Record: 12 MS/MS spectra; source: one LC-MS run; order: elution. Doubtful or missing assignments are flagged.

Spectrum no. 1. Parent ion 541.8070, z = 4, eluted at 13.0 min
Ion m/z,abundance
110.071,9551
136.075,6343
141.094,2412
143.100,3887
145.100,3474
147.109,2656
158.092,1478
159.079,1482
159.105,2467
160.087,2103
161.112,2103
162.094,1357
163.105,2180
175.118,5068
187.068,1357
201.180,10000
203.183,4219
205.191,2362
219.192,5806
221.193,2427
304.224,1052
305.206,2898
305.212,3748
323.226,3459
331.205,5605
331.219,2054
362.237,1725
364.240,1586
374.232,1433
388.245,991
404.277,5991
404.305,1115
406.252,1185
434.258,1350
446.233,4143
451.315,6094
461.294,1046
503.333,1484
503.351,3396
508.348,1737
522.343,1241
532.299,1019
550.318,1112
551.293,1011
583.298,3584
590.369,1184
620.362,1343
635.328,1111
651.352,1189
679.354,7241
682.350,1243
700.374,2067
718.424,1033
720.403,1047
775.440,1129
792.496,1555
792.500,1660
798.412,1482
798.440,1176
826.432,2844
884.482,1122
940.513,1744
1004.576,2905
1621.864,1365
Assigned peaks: y1 175.118 | y4 792.500 | y6 1004.576 | b1 404.277 | b2 503.351 | y1-NH3 158.092 | y4-NH3++ 388.245 | y7-H2O++ 551.293 | tag ion 305.212
Call: (+304.21)-VVIDAATADPDGQK(+304.21)R [0.90]
Chemical formula: C79[13C]14H158N26[15N]2O30
Matched intensity: 16%
Organism: Arachis hypogaea

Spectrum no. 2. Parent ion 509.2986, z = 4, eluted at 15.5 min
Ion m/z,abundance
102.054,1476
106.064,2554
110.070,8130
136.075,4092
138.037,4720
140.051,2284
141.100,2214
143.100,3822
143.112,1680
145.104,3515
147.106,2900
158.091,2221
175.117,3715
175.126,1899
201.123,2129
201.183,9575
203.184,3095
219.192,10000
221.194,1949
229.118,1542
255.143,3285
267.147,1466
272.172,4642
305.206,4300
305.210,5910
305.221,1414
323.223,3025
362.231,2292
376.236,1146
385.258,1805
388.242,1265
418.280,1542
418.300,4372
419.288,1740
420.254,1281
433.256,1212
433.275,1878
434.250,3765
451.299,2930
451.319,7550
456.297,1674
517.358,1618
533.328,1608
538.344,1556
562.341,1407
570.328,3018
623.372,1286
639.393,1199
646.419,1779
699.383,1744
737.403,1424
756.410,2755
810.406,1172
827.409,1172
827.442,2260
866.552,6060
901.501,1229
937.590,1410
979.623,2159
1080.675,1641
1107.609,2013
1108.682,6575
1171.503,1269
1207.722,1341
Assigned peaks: y1 175.117 | y2 272.172 | y3 385.258 | y4 456.297 | y5 570.328 | y6 699.383 | y7 756.410 | y8 827.442 | b1 434.250 | b2 866.552 | b3 979.623 | b4 1108.682 | y1-NH3 158.091 | y2-NH3 255.143 | y8-NH3 810.406 | imm E 102.054
Call: (+304.21)-EK(+304.21)IEVAGENALPR [0.99]
Chemical formula: C75[13C]14H152N24[15N]2O27
Matched intensity: 27%

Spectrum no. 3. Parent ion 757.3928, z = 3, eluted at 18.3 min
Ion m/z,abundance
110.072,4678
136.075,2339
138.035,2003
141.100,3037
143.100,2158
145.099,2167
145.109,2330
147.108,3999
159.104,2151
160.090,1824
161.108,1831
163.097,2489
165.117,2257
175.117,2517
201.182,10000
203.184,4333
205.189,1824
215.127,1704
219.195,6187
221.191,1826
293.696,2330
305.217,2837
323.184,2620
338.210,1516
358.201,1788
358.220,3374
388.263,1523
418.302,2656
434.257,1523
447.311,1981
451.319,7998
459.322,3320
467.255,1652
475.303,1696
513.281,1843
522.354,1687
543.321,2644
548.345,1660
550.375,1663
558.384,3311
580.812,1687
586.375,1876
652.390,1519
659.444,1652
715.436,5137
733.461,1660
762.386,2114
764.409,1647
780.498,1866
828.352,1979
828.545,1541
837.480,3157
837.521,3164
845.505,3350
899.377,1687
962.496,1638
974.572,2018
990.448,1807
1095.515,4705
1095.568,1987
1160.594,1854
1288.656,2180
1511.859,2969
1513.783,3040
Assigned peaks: y1 451.319 | y2 522.354 | b2 543.321 | b7 1160.594 | b7++ 580.812 | b8 1288.656 | imm H 110.072
Call: (+304.21)-THFNELNQMAEEAK(+304.21) [0.90]
Chemical formula: C84[13C]14H156N26[15N]2O31S
Matched intensity: 14%

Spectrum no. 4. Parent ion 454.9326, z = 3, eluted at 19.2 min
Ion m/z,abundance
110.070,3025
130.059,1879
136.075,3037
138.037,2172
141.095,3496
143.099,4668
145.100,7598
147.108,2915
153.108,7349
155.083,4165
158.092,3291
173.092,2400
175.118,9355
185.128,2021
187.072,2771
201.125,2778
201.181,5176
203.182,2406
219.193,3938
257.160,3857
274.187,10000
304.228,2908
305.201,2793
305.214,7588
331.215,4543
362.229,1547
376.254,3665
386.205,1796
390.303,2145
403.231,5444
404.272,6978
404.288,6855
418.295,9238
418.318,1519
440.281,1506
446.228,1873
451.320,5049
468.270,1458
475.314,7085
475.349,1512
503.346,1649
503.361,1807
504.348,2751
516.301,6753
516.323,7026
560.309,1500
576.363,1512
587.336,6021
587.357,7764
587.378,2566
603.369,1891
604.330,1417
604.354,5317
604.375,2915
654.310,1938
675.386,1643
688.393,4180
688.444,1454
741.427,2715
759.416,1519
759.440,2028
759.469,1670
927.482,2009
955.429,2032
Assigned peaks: y1 175.118 | y2 274.187 | y3 403.231 | y4 516.323 | y5 587.357 | y6 688.393 | y7 759.440 | b1 418.295 | b2 475.314 | b3 604.354 | b4 675.386 | y1-NH3 158.092 | y2-NH3 257.160 | y3-NH3 386.205 | y7-H2O 741.427 | y9-H2O 927.482 | a1 390.303 | a3 576.363 | tag ion 305.214
Call: (+304.21)-IGEATALEVR [0.99]
Chemical formula: C52[13C]7H103N16[15N]O19
Matched intensity: 40%

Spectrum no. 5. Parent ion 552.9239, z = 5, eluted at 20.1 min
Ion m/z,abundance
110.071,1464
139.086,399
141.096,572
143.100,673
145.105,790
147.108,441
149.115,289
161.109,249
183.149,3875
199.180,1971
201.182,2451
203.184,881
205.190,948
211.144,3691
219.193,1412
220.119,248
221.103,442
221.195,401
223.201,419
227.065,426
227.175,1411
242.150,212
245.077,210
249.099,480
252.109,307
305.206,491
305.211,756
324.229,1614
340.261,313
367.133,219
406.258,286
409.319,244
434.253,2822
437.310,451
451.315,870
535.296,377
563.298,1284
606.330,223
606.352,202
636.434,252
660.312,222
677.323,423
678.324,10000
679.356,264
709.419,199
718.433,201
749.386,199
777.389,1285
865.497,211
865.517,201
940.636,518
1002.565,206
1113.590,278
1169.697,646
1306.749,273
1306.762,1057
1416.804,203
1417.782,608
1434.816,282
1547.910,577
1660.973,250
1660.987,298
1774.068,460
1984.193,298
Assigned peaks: y1 451.315 | y3 940.636 | y5 1169.697 | y6 1306.762 | y7 1434.816 | y8 1547.910 | y9 1660.987 | y10 1774.068 | y12 1984.193 | b1 434.253 | b2 563.298 | b3 678.324 | b4 777.389 | y7-H2O 1416.804 | y7-NH3 1417.782 | b3-H2O 660.312 | a1 406.258 | a2 535.296 | internal-PL-CO 183.149 | internal-LI-CO 199.180 | internal-PL 211.144 | internal-ED-H2O 227.065 | internal-LI 227.175 | internal-IQ 242.150 | internal-ED 245.077 | internal-HN 252.109 | internal-PLI 324.229 | internal-LII 340.261 | internal-HND 367.133 | internal-PLII 437.310 | imm H 110.071 | tag ion 305.211
Call: (+304.21)-EEDVPLIIIQHNDGK(+304.21)K(+304.21) [0.99]
Chemical formula: C102[13C]21H206N31[15N]3O36
Matched intensity: 72%
Organism: Arachis hypogaea

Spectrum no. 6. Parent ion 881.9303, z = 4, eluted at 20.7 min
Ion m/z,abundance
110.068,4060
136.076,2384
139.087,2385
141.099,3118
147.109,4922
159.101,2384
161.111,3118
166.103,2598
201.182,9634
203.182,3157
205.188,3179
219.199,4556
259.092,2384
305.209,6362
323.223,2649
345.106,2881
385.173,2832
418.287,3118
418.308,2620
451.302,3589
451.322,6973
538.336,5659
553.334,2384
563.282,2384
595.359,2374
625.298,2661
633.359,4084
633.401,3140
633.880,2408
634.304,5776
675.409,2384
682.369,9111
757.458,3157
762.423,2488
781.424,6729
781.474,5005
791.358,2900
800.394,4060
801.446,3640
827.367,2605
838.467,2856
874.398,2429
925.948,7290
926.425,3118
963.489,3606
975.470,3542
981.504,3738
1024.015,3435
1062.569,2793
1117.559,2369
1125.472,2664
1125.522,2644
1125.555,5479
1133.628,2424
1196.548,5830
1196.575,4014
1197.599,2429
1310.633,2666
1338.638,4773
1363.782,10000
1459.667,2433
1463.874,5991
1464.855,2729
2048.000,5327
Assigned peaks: y1 451.322 | y3 675.409 | y6 1062.569 | b2 553.334 | b3 682.369 | b5 838.467 | imm H 110.068
Call: (+304.21)-TFEVGGNDAAAAAPVPTANSMDAC(+57.02)NIHSK(+304.21) [0.60]

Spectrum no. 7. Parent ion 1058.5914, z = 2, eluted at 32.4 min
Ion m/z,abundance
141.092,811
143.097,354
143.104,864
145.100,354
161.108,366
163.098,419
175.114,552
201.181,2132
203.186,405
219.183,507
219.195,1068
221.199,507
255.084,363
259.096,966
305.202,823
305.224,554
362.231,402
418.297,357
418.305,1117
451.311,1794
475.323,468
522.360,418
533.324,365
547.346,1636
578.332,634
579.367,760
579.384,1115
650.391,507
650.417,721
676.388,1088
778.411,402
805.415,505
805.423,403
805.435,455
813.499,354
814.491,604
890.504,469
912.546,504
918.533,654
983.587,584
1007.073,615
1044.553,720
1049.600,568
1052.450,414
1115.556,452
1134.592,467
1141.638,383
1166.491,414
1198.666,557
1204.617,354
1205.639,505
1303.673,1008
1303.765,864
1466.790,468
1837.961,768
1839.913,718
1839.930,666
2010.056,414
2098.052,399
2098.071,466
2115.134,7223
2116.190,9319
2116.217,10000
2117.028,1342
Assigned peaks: y1 451.311 | y2 522.360 | y3 579.384 | y4 650.417 | y6 912.546 | y7 983.587 | y9 1141.638 | y10 1198.666 | b1 418.297 | b2 547.346 | b3 676.388 | b4 805.423 | b9 1204.617 | b11 1466.790 | b7-H2O 1044.553 | precursor-H2O++ 1049.600 | precursor 2116.190
Call: (+304.21)-IEEELGSAAVYAGAK(+304.21) [0.99]
Chemical formula: C80[13C]14H154N22[15N]2O30
Matched intensity: 32%

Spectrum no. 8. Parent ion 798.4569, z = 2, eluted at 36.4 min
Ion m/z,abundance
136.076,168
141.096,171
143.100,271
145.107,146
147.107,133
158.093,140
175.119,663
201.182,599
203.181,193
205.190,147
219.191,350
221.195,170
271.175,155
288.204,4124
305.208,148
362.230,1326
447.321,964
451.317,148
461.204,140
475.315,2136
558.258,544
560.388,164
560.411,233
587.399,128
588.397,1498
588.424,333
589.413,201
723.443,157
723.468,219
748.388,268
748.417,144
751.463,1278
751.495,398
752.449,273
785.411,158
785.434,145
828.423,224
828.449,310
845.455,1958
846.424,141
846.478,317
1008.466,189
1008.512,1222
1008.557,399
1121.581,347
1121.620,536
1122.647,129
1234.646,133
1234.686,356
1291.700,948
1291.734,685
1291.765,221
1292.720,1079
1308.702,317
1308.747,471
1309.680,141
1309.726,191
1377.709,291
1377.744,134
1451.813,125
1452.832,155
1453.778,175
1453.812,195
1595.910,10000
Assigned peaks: y1 175.119 | y2 288.204 | y6 748.388 | y7 845.455 | y8 1008.512 | y9 1121.581 | y10 1234.686 | b1 362.230 | b2 475.315 | b3 588.397 | b4 751.463 | b9 1308.702 | y1-NH3 158.093 | y2-NH3 271.175 | y7-NH3 828.423 | a2 447.321 | a3 560.411 | a4 723.468 | precursor 1595.910 | internal-PFTD 461.204 | imm Y 136.076
Call: (+304.21)-GLIYPPFTDIR [0.99]
Chemical formula: C69[13C]7H118N17[15N]O19
Matched intensity: 70%
Organism: Arachis hypogaea

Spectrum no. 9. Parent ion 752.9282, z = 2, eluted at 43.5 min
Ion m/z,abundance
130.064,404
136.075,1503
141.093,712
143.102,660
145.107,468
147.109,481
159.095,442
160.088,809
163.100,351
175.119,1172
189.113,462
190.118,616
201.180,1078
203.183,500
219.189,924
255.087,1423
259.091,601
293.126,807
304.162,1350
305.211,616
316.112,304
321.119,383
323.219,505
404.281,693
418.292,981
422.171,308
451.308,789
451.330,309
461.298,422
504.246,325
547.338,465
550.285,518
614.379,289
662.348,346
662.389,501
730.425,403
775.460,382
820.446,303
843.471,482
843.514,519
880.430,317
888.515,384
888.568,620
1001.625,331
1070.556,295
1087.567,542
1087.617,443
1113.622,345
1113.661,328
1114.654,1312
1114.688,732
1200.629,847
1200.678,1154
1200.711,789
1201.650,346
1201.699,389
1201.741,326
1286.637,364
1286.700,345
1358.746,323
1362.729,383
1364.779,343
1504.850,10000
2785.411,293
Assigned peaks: y1 175.119 | y2 304.162 | y4 504.246 | y9 1087.567 | b1 418.292 | b2 547.338 | b4 775.460 | b6 1001.625 | b8 1201.699 | y9-NH3 1070.556 | precursor 1504.850 | tag ion 305.211
Call: (+304.21)-LEDLLLAEER [0.90]
Chemical formula: C59[13C]7H113N16[15N]O22
Matched intensity: 37%
Organism: Arachis hypogaea

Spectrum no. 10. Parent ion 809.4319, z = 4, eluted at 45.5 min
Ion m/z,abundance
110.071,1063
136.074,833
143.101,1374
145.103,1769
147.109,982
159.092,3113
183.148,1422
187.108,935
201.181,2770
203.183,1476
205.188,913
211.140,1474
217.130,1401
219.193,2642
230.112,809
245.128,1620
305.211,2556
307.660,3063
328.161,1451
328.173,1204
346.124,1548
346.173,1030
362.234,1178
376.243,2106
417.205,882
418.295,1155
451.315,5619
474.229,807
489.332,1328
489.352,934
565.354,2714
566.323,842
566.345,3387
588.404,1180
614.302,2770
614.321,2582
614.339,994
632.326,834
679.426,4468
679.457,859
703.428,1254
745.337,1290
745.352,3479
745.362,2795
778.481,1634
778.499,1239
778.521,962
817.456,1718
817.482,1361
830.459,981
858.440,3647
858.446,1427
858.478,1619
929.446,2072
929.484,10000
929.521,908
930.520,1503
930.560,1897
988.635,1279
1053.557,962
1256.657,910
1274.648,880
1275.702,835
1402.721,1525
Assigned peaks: y1 451.315 | y2 566.345 | y3 679.426 | y4 778.499 | y6 988.635 | b1 362.234 | b3 614.321 | b3++ 307.660 | b4 745.362 | b5 858.446 | b6 929.484 | b9 1274.648 | b11 1402.721 | internal-TAG 230.112 | imm H 110.071 | imm W 159.092 | tag ion 305.211
Call: (+304.21)-GHDMLAPFTAGWQTTDVNPLVIDK(+304.21) [0.99]
Chemical formula: C132[13C]14H228N36[15N]2O42S
Matched intensity: 40%

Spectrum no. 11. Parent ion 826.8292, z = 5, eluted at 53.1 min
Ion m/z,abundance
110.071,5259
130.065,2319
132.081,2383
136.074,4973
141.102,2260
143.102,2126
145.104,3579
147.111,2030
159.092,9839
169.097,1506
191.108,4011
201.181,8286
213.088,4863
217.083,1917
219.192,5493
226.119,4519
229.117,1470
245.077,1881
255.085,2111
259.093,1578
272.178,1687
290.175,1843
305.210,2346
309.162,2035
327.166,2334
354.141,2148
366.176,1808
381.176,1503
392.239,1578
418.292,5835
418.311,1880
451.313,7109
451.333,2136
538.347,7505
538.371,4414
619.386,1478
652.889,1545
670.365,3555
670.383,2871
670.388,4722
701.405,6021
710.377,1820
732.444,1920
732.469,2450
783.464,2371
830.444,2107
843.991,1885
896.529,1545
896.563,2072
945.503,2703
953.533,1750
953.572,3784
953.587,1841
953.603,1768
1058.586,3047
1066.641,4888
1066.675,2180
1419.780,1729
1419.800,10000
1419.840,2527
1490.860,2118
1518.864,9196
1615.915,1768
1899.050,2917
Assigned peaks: y1 451.313 | y2 538.347 | y3 701.405 | y4 830.444 | y6 1058.586 | b1 418.292 | b3 670.383 | b4 783.464 | b4++ 392.239 | b5 896.563 | b6 953.572 | b7 1066.641 | b9++ 652.889 | b10 1419.780 | b11 1518.864 | b12 1615.915 | b13++ 843.991 | b15 1899.050 | y8-H2O++ 670.365 | a11 1490.860 | internal-PA-CO 141.102 | internal-PA 169.097 | internal-PD 213.088 | internal-TD 217.083 | internal-PQ 226.119 | internal-DL 229.117 | internal-DE 245.077 | internal-PQT 327.166 | internal-HTD 354.141 | internal-HDL 366.176 | internal-PAPD 381.176 | imm H 110.071 | imm Y 136.074 | imm W 159.092
Call: (+304.21)-IHDLIGIHTDVPAPDMGTGPQTMAWILDEYSK(+304.21) [0.99]
Chemical formula: C171[13C]14H289N45[15N]2O55S2
Matched intensity: 58%
Organism: Arachis hypogaea

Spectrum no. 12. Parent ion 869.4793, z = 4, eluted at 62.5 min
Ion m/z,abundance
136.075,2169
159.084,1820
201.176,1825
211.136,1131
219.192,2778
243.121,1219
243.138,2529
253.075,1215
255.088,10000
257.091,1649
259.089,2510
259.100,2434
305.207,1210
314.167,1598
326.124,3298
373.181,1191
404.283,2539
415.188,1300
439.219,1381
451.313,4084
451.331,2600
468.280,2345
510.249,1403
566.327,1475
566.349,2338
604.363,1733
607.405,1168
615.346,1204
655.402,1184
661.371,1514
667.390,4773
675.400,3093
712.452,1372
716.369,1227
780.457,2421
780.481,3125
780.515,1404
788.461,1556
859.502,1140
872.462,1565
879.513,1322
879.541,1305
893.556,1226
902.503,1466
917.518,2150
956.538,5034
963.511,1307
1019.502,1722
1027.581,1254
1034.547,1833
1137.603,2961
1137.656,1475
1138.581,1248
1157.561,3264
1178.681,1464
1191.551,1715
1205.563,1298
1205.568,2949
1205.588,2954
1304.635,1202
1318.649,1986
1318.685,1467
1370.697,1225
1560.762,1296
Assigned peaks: y1 451.313 | y3 655.402 | y5 859.502 | y6 956.538 | y7 1027.581 | b1 404.283 | b3 604.363 | b4 675.400 | b6 917.518 | b8 1137.603 | internal-EAL 314.167 | imm Y 136.075
Call: (+304.21)-VAEALEYGLVGINEGVISTEVAPFGGFK(+304.21) [0.90]
Chemical formula: C146[13C]14H252N36[15N]2O47
Matched intensity: 22%
Organism: Arachis hypogaea

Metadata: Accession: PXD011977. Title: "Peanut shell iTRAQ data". The sample comes from Arachis hypogaea. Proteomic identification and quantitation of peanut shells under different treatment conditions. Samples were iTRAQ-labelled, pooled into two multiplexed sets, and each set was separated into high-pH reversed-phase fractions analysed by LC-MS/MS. Recorded for this sample: run type: fraction series; material: shell; extract: high-pH reversed-phase peptide fraction; itraq channels: mixed treatment conditions. The protease used was trypsin. Measured on TripleTOF 5600.